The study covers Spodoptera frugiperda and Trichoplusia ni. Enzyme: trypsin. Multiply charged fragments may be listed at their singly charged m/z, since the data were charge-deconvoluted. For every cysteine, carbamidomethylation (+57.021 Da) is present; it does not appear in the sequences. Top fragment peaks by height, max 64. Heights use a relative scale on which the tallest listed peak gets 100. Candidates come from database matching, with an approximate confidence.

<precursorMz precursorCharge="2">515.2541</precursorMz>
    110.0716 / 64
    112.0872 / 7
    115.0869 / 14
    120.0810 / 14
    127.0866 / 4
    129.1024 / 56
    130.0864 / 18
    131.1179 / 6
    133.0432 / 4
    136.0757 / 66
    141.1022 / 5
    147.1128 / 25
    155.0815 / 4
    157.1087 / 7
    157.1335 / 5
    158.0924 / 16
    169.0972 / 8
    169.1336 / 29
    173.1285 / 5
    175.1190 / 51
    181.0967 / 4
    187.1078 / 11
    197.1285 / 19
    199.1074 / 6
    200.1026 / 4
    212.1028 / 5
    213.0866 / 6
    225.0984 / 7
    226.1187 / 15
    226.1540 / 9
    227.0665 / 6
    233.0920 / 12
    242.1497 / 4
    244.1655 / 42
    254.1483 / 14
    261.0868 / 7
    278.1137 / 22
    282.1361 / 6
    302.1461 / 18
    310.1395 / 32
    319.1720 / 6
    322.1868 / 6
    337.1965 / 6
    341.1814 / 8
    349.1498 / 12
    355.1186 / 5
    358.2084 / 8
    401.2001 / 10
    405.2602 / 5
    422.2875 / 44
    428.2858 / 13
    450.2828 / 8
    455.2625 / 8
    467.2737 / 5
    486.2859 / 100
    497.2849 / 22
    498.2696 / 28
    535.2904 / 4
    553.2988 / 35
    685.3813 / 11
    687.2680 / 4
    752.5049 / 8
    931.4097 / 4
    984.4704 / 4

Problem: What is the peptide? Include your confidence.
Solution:
  YNAQPPDPK	98%

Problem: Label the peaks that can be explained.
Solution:
- 136.0757: Y immonium
- 129.1024: y1-18
- 244.1655: y2
- 553.2988: y5
- 310.1395: internal PPD
- 147.1128: y1
- 278.1137: b2
- 130.0864: y1-17
- 349.1498: b3
- 226.1540: y2-18
- 341.1814: y6^2
- 261.0868: b2-17
- 535.2904: y5-18

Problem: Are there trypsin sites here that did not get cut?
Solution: Missed sites: 0.

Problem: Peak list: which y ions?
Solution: y1, y2, y5 and y6.

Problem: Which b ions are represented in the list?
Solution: b2 and b3.